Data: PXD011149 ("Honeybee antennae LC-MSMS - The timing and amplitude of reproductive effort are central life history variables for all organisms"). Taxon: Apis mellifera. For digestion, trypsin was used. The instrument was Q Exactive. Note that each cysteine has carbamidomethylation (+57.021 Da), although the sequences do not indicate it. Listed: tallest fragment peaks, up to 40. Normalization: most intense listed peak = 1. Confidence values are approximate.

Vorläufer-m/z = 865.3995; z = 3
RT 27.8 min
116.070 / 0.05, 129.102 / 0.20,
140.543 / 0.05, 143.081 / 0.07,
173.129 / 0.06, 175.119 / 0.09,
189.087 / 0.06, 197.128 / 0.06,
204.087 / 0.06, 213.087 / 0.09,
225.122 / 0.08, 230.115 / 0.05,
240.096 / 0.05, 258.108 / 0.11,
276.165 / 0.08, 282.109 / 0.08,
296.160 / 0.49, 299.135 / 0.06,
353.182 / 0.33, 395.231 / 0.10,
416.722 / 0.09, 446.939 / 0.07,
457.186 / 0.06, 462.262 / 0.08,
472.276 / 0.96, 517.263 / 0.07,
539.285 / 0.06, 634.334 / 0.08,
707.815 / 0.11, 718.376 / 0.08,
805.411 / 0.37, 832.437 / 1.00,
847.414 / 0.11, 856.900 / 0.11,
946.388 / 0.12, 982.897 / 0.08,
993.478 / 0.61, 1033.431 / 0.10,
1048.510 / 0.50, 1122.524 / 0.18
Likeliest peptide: STPDMTRDETPDSISEPTASTVEK
Confidence: low, 60%
Precursor neutral mass: 2593.177 Da
Peak assignments:
129.102 → y1-H2O
189.087 → b2
416.722 → y8(2+)
634.334 → y6
832.437 → y8
1033.431 → b9
1048.510 → y10